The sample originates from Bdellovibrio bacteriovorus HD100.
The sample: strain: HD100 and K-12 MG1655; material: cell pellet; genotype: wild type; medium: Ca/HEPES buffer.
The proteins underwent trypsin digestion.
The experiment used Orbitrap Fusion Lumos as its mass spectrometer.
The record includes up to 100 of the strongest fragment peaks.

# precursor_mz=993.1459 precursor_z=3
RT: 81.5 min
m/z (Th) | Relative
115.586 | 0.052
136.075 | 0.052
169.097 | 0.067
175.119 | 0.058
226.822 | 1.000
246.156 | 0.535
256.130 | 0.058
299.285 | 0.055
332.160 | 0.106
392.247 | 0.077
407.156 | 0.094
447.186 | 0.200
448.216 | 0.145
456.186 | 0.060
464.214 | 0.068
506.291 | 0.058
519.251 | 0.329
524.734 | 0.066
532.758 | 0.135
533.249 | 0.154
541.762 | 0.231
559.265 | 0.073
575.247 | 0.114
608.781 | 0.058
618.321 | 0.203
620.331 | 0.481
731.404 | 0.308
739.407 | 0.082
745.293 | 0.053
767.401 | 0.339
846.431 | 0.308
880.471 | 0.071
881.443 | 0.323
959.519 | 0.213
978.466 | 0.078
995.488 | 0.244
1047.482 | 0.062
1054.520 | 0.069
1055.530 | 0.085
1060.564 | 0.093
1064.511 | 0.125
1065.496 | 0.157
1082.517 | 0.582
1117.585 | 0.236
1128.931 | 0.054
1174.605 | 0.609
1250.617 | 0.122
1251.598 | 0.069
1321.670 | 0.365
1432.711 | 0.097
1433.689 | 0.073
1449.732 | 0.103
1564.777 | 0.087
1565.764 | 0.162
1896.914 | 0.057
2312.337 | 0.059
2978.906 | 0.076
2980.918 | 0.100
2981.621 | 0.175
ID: [TMTpro]-SNNFNNSPAYDQFGGTLDLVASDAR (99%)
Elemental formula: C122[13C]7H194N34[15N]2O45
Intensity explained: 70%
Protein match: Uncharacterized protein (Bd0551, Q6MQC4)
Measured neutral mass: 2976.416 Da
Order not fixed by the main ion series: P8-A9, Y10-D11, S22-D23
Fragment ions: 175.119 [y1+]; 246.156 [y2+]; 448.216 [y4+]; 519.251 [y5+]; 618.321 [y6+]; 731.404 [y7+]; 846.431 [y8+]; 959.519 [y9+]; 1060.564 [y10+]; 1117.585 [y11+]; 1174.605 [y12+]; 1321.670 [y13+]; 1449.732 [y14+]; 392.247 [b1+]; 506.291 [b2+]; 620.331 [b3+]; 767.401 [b4+]; 881.443 [b5+]; 995.488 [b6+]; 1082.517 [b7+]; 1250.617 [b9+]; 1432.711 [y14-NH3+]; 978.466 [b6-NH3+]; 1064.511 [b7-H2O+]; 1065.496 [b7-NH3+]; 739.407 [a4+]; 1054.520 [a7+]; 169.097 [int(PA)]; 256.130 [int(SPA)]; 332.160 [int(PAY)]; 407.156 [int(YDQ)]; 447.186 [int(PAYD)]; 575.247 [int(PAYDQ)]; 136.075 [Y immonium]; 1055.530 [a7+ iso1]